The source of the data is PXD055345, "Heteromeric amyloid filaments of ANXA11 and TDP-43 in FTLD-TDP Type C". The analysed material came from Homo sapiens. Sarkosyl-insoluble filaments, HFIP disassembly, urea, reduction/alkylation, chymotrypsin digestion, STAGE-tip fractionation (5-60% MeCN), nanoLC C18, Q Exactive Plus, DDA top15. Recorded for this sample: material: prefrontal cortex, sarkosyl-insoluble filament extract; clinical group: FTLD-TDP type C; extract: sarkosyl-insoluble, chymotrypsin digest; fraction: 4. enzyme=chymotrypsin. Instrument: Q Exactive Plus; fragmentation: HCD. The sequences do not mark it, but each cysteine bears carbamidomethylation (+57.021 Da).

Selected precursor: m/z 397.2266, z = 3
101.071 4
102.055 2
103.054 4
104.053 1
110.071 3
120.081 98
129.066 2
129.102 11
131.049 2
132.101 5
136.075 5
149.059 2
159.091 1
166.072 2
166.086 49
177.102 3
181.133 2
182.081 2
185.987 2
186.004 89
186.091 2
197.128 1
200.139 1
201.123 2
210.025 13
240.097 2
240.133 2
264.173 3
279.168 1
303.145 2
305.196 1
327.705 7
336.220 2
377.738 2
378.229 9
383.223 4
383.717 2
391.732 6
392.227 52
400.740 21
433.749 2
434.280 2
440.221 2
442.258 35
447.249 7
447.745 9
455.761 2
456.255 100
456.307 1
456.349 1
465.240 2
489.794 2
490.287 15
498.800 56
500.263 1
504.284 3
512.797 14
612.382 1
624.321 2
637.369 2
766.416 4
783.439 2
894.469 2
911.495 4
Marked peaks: y_1 +F = 166.086 | y_2 +L = 279.168 | b_5(2+) = 327.705 | b_6 +E = 783.439 | b_6(2+) = 392.227 | b_7 +Q = 911.495 | b_7(2+) = 456.255 | b_8(2+) +L = 512.797 | b_5-NH3 = 637.369 | b_6-NH3 = 766.416 | b_6-H2O(2+) = 383.223 | b_6-NH3(2+) = 383.717 | b_7-NH3 = 894.469 | b_7-H2O(2+) = 447.249 | b_7-NH3(2+) = 447.745 | b_8-NH3(2+) = 504.284 | a_1 = 102.055 | immonium Q = 101.071 | immonium F = 120.081
Sequence: ERRLVEQLF
Estimated confidence: 0.99
Other possibilities: none close
Formula: C53H88N16O15; Theoretical neutral mass: 1188.6615 Da; Error: -3.0 ppm; Explained intensity: 53%; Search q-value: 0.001; Protein match: U5 small nuclear ribonucleoprotein 200 kDa helicase (SNRNP200, O75643); Protein positions: 1628-1636; Precursor neutral mass: 1188.658 Da; Termini: one end was not made by the enzyme; Order taken from the database: E1-V5